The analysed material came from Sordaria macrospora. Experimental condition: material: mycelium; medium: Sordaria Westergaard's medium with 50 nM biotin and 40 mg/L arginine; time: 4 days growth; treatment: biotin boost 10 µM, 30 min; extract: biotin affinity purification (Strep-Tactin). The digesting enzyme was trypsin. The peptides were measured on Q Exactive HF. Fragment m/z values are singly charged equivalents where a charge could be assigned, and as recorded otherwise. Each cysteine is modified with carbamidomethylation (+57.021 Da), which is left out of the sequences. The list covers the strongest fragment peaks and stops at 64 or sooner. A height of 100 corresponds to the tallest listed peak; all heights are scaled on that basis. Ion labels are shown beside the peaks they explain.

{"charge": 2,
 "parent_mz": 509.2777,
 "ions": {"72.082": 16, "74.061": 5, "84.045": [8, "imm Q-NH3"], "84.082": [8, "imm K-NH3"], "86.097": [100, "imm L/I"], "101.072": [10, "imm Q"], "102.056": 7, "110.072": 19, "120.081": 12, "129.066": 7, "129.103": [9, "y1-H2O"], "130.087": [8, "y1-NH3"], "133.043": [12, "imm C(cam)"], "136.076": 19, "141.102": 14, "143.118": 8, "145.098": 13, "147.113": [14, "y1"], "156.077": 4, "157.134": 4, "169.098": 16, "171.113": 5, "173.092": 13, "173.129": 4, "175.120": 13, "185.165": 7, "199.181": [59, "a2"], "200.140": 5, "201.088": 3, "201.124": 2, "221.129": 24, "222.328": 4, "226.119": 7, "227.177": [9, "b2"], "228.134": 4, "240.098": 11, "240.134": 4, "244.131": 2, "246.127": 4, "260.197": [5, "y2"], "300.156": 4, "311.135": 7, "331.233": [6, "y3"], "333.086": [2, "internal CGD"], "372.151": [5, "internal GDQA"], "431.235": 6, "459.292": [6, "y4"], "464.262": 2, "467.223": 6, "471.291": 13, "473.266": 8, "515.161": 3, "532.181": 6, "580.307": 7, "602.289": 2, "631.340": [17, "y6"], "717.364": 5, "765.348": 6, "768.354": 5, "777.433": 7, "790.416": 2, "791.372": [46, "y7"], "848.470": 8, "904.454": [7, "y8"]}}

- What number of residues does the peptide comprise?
  9 residues in total.

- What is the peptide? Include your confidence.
  LLCGDQALK
Match confidence: very likely, 90%
Alternative assignments: none found

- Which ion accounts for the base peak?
  m/z 86.097 is assigned as imm L/I, that is, the immonium ion of leucine or isoleucine.